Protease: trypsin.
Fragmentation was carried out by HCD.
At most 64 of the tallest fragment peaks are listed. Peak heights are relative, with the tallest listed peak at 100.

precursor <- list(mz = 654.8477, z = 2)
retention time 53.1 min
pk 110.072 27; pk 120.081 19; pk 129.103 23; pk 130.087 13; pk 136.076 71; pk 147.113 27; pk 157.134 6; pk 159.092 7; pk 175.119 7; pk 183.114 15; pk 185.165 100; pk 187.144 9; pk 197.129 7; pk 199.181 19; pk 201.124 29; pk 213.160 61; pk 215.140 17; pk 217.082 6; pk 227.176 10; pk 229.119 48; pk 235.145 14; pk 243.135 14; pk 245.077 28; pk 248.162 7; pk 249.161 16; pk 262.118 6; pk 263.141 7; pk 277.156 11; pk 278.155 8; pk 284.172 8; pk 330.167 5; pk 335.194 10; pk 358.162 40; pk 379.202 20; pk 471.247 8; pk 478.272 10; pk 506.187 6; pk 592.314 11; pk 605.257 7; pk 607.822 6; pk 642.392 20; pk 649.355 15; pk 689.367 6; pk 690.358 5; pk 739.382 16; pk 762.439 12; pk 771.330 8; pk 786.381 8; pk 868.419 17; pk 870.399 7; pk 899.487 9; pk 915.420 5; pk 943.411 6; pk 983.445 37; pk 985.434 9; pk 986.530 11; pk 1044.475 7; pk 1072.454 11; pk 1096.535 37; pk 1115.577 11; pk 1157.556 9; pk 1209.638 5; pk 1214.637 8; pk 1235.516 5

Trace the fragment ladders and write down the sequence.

The precursor, m/z 654.8477 with charge state 2+, has neutral mass 1307.681 Da.

We read the y series from the C-terminus, starting from water plus a proton (19.018):
y1 147.113: +128.095 = K
y2 278.155: +131.042 = M
y3 379.202: +101.047 = T
y4 478.272: +99.070 = V
y5 592.314: +114.042 = N
y6 739.382: +147.068 = F
y7 868.419: +129.037 = E
y8 983.445: +115.026 = D
y9 1096.535: +113.090 = L/I
y10 1209.638: +113.103 = L/I
Spacing between the final y ion and MH+: 99.05 = V

The peptide matched here is VLLDEFNVTMK; its mass is calculated as 1307.680 Da. Caveat: nothing in these steps tells L from I.

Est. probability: 0.99
Matched peaks: Imm-F at 120.081; y1-H2O at 129.103; y1-NH3 at 130.087; y1 at 147.113; a2 at 185.165; b2 at 213.160; y2 at 278.155; LDE internal at 358.162; y3 at 379.202; LLDE internal at 471.247; y4 at 478.272; DEFN internal at 506.187; y5 at 592.314; y6 at 739.382; y7 at 868.419; y8 at 983.445; y9 at 1096.535; y10 at 1209.638